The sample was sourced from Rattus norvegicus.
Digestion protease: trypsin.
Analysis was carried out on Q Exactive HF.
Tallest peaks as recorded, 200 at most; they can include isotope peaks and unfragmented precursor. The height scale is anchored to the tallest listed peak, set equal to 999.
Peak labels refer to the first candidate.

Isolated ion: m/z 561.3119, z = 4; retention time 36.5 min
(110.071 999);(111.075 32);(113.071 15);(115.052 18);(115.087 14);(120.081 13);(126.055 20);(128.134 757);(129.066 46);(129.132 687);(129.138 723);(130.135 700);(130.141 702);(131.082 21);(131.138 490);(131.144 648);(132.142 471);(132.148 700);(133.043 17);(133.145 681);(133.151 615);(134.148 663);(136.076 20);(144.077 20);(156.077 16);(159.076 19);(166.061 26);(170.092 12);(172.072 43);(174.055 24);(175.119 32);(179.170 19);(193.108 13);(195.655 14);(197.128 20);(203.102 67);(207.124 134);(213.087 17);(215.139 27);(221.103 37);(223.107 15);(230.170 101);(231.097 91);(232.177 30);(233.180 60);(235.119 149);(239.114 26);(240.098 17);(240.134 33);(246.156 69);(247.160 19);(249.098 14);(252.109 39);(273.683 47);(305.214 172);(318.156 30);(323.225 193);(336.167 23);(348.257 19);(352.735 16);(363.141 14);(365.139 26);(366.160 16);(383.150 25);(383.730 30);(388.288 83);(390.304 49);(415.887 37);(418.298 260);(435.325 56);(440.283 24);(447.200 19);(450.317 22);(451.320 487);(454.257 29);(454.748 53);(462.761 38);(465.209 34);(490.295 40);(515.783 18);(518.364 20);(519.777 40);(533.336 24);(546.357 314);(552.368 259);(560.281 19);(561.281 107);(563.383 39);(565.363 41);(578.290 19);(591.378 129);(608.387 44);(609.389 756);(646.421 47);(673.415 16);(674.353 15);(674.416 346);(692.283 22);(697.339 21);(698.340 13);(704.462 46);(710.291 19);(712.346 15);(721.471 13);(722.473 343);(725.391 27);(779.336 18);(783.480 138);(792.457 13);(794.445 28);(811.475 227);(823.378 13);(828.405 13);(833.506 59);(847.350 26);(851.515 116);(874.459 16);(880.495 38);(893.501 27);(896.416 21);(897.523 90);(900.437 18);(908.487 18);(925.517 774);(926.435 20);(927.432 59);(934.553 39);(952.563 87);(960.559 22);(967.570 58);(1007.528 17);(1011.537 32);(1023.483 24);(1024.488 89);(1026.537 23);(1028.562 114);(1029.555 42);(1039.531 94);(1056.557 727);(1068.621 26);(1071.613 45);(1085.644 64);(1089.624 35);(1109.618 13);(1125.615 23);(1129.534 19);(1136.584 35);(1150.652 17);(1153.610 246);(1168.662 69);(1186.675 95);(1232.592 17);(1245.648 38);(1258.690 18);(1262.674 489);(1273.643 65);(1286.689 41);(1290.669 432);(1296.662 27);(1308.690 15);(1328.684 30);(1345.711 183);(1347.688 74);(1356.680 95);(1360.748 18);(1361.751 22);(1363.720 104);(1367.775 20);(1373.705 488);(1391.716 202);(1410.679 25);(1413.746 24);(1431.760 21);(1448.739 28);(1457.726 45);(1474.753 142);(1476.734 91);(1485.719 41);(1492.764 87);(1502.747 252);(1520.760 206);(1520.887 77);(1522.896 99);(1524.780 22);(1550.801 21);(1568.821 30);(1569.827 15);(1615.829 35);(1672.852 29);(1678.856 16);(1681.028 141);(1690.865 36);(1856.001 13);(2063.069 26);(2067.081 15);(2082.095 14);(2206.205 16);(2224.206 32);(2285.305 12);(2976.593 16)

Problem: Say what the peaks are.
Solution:
451.320 → y1 +K(tmtpro)
552.368 → y2 +T
609.389 → y3 +G
722.473 → y4 +L
851.515 → y5 +E
952.563 → y6 +T
1089.624 → y7 +H
1186.675 → y8 +P
1431.760 → y10 +NM
1568.821 → y11 +H
418.298 → b1 +(tmtpro)-L
546.357 → b2 +Q
674.416 → b3 +Q
811.475 → b4 +H
925.517 → b5 +N
1056.557 → b6 +M
1153.610 → b7 +P
1290.669 → b8 +H
1391.716 → b9 +T
1520.760 → b10 +E
1690.865 → b12 +LG
591.378 → y3-H2O
704.462 → y4-H2O
352.735 → y4-H2O++
833.506 → y5-H2O
934.553 → y6-H2O
1071.613 → y7-H2O
1168.662 → y8-H2O
1413.746 → y10-H2O
1550.801 → y11-H2O
1678.856 → y12-H2O
794.445 → b4-NH3
908.487 → b5-NH3
454.257 → b5-H2O++
454.748 → b5-NH3++
1039.531 → b6-NH3
519.777 → b6-H2O++
1136.584 → b7-NH3
1273.643 → b8-NH3
1373.705 → b9-H2O
1502.747 → b10-H2O
1615.829 → b11-H2O
1672.852 → b12-H2O
390.304 → a1
518.364 → a2
646.421 → a3
783.480 → a4
897.523 → a5
1028.562 → a6
1125.615 → a7
1262.674 → a8
1363.720 → a9
1492.764 → a10
131.082 → internal-GT-CO
159.076 → internal-GT
203.102 → internal-TE-CO
207.124 → internal-PH-CO
213.087 → internal-TE-H2O
221.103 → internal-HT-H2O
231.097 → internal-TE
235.119 → internal-PH
239.114 → internal-HT
252.109 → internal-HN
318.156 → internal-PHT-H2O
336.167 → internal-PHT
366.160 → internal-MPH
383.150 → internal-HNM
465.209 → internal-PHTE
578.290 → internal-PHTEL
110.071 → imm(H)
305.214 → cleaved tag
128.134 → reporter ion
129.132 → reporter ion
129.138 → reporter ion
130.135 → reporter ion
130.141 → reporter ion
131.138 → reporter ion
131.144 → reporter ion
132.142 → reporter ion
132.148 → reporter ion
133.145 → reporter ion
133.151 → reporter ion
134.148 → reporter ion
111.075 → imm(H) isotope
1569.827 → y11 isotope

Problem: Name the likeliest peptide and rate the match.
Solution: {"(tmtpro)-LQQHNMPHTELGTK(tmtpro)": "firm"}

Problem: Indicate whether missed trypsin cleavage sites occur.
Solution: Missed sites: 0.

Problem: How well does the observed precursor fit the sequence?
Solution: theoretical_mz=561.3119; error=0.0 ppm.

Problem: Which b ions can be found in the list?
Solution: b1, b2, b3, b4, b5, b6, b7, b8, b9, b10 and b12.